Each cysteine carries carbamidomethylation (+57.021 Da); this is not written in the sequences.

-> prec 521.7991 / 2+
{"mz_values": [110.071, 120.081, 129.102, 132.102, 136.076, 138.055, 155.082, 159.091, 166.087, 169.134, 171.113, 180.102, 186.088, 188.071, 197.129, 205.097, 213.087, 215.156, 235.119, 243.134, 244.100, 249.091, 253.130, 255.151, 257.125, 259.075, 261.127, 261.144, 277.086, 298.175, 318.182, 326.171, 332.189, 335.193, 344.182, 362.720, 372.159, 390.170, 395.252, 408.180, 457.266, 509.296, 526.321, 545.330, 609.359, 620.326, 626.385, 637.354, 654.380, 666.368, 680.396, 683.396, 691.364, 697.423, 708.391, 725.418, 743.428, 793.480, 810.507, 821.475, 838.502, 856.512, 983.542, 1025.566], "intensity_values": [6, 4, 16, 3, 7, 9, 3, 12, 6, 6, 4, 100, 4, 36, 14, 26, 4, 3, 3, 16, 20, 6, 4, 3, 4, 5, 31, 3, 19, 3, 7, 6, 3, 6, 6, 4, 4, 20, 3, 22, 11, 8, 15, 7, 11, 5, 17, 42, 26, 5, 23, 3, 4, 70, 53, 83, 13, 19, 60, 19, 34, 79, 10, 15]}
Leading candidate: RRVNQAIW 99%
Modified residues: none
Formula: C46H75N17O11
Matched intensity: 44%
Cleavages seen: 4 of 7
Source protein: Small ribosomal subunit protein uS7 (rps-5, P49041)
Order not shown by the fragments: R1-N4
Assignments: Imm-W = 159.091, y1 = 205.097, b4-NH3^2 = 255.151, y2 = 318.182, b3-NH3 = 395.252, b4-NH3 = 509.296, b4 = 526.321, a5 = 626.385, b5-NH3 = 637.354, b5 = 654.380, a6 = 697.423, b6-NH3 = 708.391, b6 = 725.418, a7 = 810.507, b7-NH3 = 821.475, b7 = 838.502

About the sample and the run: Source organism: Caenorhabditis elegans. Recorded for this sample: strain: syp-4::ha(ie29); gfp::cosa-1(meIs8); genotype: HA-tagged SYP-4, GFP-tagged COSA-1; material: meiotic nuclei from germline; time: young adult (48 hours after L1); medium: peptone-enriched nematode growth medium with E. coli OP50; treatment: bait: anti-HA antibody (SYP-4::HA); extract: anti-HA immunoprecipitation, in-gel digestion. Protease used: chymotrypsin.